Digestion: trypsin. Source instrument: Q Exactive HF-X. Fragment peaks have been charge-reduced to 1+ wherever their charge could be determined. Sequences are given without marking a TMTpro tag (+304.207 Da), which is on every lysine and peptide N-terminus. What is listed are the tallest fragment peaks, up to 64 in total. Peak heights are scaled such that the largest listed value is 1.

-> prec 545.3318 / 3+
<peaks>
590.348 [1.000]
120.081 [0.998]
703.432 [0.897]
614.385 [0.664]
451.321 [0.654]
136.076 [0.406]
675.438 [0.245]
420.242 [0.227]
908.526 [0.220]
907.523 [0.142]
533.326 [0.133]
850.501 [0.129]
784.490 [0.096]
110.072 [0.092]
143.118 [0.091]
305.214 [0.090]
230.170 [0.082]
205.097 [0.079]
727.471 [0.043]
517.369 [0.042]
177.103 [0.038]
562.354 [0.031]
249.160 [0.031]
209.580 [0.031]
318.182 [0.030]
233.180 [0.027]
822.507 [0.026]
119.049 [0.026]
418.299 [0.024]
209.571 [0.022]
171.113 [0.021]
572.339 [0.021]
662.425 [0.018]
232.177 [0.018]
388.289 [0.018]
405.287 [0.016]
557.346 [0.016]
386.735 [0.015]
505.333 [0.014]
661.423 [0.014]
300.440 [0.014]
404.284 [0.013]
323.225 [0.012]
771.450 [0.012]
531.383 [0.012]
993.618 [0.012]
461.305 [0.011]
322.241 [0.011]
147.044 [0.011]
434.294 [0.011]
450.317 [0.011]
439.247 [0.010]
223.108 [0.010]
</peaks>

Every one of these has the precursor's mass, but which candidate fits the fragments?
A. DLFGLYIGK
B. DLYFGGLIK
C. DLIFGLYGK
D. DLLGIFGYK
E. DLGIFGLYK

DLGIFGLYK, option E.

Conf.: near certain
Labelled peaks:
- 120.08: imm. F
- 136.08: imm. Y
- 143.12: int(LG-CO)
- 171.11: int(LG)
- 177.10: int(FG-CO)
- 205.10: int(FG)
- 305.21: intact tag
- 318.18: int(GIF)
- 420.24: b1+
- 434.29: y1-NH3+
- 451.32: y1+
- 505.33: a2+
- 533.33: b2+
- 562.35: a3+
- 572.34: b3-H2O+
- 590.35: b3+
- 614.39: y2+
- 675.44: a4+
- 703.43: b4+
- 727.47: y3+
- 784.49: y4+
- 822.51: a5+
- 850.50: b5+
- 907.52: b6+